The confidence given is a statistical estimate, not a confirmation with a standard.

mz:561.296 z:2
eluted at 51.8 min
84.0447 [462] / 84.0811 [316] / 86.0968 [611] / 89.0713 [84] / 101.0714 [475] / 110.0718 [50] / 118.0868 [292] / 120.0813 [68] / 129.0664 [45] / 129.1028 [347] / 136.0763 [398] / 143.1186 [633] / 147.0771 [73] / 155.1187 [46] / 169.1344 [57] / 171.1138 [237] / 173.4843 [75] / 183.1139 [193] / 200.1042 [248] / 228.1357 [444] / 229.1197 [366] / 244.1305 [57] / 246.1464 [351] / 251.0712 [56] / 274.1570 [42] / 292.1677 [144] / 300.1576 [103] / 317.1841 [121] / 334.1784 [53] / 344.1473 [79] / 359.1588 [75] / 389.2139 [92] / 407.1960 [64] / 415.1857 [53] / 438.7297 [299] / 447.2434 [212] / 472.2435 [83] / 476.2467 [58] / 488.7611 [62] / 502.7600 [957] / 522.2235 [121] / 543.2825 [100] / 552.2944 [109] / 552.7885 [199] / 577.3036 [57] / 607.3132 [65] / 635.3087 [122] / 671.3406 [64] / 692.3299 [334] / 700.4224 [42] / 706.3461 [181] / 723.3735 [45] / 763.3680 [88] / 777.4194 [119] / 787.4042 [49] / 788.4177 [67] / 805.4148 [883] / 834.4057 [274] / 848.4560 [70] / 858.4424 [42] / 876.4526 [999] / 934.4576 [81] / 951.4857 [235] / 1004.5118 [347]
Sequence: GIYKDDIAQV
Chance of being right: 0.99
Next best: none
Modified residues: none | Molecular formula: C50H80N12O17 | Explained intensity: 81% | Cleavages seen: 7 of 9 | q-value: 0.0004 | Protein: Transcription elongation factor SPT5 (SUPT5H, O00267) | Position in protein: 284-293 | Taxon: Homo sapiens
Fragment ions:
mz,ion
84.0447,immonium Q-NH3
84.0811,immonium K-NH3
86.0968,immonium L/I
101.0714,immonium Q
118.0868,y_1
136.0763,immonium Y
143.1186,a_2
171.1138,b_2
200.1042,internal AQ
228.1357,y_2-H2O
229.1197,y_2-NH3
244.1305,internal KD
246.1464,y_2
292.1677,internal YK
300.1576,y_3-NH3
317.1841,y_3
334.1784,b_3
344.1473,internal DDI
359.1588,internal KDD
407.1960,internal YKD
415.1857,internal DDIA
438.7297,b_8++
472.2435,internal KDDI
476.2467,y_8++
502.7600,b_9++
522.2235,internal YKDD
552.2944,parent-H2O++
552.7885,parent-NH3++
577.3036,b_5
692.3299,b_6
777.4194,a_7
787.4042,b_7-H2O
788.4177,y_7
805.4148,b_7
848.4560,a_8
858.4424,b_8-H2O
876.4526,b_8
934.4576,y_8-NH3
951.4857,y_8
1004.5118,b_9

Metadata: Organism of origin: Homo sapiens. Sample conditions: run type: fraction series; strain: SK-N-MC expressing HLA-A*02:01; material: cells; health: Ewing sarcoma; treatment: interferon gamma; dose: 100 IU/mL; time: 24 h; extract: HLA class I peptides (bb7.2 immunoprecipitation); fraction: 6. No protease digestion was performed before the peptides were measured. Acquisition details: instrument Orbitrap Fusion, fragmentation HCD.